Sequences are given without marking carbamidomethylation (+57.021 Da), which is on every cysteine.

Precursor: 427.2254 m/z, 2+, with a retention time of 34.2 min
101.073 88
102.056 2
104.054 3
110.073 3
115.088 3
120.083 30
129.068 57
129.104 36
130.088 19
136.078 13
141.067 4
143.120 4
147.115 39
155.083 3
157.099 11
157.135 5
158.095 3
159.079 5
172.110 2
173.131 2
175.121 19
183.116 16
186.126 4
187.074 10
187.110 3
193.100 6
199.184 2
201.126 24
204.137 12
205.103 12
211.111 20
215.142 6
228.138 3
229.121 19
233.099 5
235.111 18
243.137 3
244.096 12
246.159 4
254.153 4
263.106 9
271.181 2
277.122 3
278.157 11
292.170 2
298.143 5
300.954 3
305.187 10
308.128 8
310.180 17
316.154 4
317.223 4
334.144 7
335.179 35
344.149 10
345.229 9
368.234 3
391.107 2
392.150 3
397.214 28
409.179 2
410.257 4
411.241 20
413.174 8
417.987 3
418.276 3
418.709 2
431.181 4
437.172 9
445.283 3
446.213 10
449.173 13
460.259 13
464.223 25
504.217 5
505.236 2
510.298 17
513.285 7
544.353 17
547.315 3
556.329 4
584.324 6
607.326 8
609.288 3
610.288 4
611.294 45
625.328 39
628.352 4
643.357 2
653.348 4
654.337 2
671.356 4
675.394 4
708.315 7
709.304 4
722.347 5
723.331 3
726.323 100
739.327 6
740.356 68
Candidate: LDDISYK
Posterior probability: 99%
PTMs: none; Error: +15.6 ppm; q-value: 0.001; Source protein: Energy-coupling factor ABC transporter ATP-binding protein (RAK27_12350, A0AAW9K4F4); Protein positions: 7-13; Observed mass: 852.436 Da
Peak identities:
mz,ion
129.104,y1-H2O
130.088,y1-NH3
136.078,immonium Y
147.115,y1
201.126,a2
211.111,b2-H2O
229.121,b2
292.170,y2-H2O
310.180,y2
316.154,a3
344.149,b3
397.214,y3
418.709,precursor-NH3++
431.181,int DDIS
510.298,y4
625.328,y5
722.347,y6-H2O
723.331,y6-NH3
740.356,y6

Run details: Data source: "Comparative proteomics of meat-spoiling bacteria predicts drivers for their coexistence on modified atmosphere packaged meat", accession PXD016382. Conditions of this sample: material: bacterial cells; medium: meat simulation medium; time: exponential growth phase. Digestion protease: trypsin. Acquisition: HCD on Q Exactive HF-X.